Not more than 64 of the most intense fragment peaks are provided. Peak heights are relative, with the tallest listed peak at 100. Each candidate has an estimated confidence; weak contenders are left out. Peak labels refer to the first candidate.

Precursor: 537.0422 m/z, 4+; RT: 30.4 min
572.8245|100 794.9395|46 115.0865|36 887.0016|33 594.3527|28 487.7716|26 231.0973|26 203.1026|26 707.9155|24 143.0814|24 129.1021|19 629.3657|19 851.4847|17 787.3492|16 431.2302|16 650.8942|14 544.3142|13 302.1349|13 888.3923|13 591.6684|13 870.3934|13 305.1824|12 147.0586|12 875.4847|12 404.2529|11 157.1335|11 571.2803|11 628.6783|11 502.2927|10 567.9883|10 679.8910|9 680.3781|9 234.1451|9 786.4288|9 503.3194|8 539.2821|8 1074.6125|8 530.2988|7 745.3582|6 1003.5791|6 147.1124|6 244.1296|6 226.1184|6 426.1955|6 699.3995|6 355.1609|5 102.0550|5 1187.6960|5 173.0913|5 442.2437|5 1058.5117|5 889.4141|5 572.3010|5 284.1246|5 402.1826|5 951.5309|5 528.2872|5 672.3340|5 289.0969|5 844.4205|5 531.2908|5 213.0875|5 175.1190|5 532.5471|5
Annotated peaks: 102.06 -> immonium E, 175.12 -> y1, 226.12 -> int VSG-H2O, 244.13 -> int VSG, 431.23 -> y8^2+, 442.24 -> b4, 487.77 -> y9^2+, 544.31 -> y10^2+, 571.28 -> b5, 572.82 -> y11^2+, 629.37 -> y12^2+, 672.33 -> b6, 679.89 -> y13^2+, 745.36 -> y7-NH3, 844.42 -> y8-NH3, 870.39 -> b8-H2O, 1058.51 -> b10
Peptide: GRDIETDTLGILVSGDRTAR
Estimated probability: 90%
Formula: C88H153N29O33
Precursor mass error: +9.8 ppm
Source protein: Phenylalanine--tRNA ligase beta subunit (pheT, B2UP38)
Residues: 627-646
Residues whose order the peaks leave open: G1-I4, V13-A19

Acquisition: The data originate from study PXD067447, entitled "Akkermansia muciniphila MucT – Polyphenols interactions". Species of origin: Akkermansia muciniphila ATCC BAA-835. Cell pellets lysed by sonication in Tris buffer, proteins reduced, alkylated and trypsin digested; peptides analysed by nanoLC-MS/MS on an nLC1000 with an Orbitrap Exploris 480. The sample: strain: MucT (ATCC BAA-835); material: cells; medium: basal medium; treatment: vehicle control; time: 21 h. The proteins were cleaved with trypsin. Spectra were recorded on Orbitrap Exploris 480 using HCD fragmentation.